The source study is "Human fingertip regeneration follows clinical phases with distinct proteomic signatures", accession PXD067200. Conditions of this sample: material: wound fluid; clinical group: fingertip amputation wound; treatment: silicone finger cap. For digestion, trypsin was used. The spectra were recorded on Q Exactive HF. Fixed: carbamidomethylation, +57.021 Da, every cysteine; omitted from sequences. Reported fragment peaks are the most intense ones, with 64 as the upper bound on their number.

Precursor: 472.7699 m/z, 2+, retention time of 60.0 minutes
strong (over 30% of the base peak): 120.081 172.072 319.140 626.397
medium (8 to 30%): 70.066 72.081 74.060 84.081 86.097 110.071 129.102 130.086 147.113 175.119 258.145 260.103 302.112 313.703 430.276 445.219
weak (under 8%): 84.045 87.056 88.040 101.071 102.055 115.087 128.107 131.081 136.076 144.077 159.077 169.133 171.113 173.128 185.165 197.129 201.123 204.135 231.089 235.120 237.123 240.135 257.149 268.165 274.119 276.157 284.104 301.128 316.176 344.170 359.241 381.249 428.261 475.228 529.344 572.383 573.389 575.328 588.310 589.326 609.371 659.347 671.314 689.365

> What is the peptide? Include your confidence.
1. NGFPVALAR (0.99)

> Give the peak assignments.
70.066 (Imm-P), 72.081 (Imm-V), 86.097 (Imm-L/I), 87.056 (a1), 120.081 (Imm-F), 144.077 (a2), 169.133 (int. PV-28), 171.113 (int. VA), 172.072 (b2), 175.119 (y1), 197.129 (int. PV), 268.165 (int. PVA), 301.128 (b3-18), 302.112 (b3-17), 313.703 (y6^2+), 319.140 (b3), 359.241 (y3), 381.249 (int. PVAL), 430.276 (y4), 529.344 (y5), 609.371 (y6-17), 626.397 (y6)

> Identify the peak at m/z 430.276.
m/z 430.276 is y4: the last 4 residues (ALAR), charge 1+.